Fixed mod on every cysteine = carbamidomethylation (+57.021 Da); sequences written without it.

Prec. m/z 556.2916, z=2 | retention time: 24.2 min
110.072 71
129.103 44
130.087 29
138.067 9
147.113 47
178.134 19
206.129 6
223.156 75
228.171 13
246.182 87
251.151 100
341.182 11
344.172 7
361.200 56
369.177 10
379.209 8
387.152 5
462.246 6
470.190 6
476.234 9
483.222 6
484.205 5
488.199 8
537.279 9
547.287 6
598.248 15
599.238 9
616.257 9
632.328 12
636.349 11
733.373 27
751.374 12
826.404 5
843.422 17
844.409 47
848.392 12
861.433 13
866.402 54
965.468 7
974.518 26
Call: HLQTGVDDVK (confidence 0.99)
Modified residues: none
Chemical formula: C47H78N14O17
Monoisotopic mass: 1110.5669 Da
Mass error: +1.5 ppm
Cleavages seen: 9 of 9
Source protein: Phenylethanolamine N-methyltransferase (PNMT, P11086)
Taxon: Homo sapiens
Residues the ladder does not order: none
Fragment annotation:
mz,ion
110.072,Imm-H
129.103,y1-H2O
130.087,y1-NH3
147.113,y1
223.156,a2
228.171,y2-H2O
246.182,y2
251.151,b2
361.200,b3-H2O
379.209,b3
387.152,int(GVDD)
462.246,b4-H2O
476.234,y4
537.279,b5
547.287,precursor-H2O++
632.328,y6
636.349,b6
733.373,y7
751.374,b7
843.422,y8-H2O
844.409,y8-NH3
848.392,b8-H2O
861.433,y8
866.402,b8
965.468,b9
974.518,y9

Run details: Sample: Homo sapiens. Fragmentation: HCD.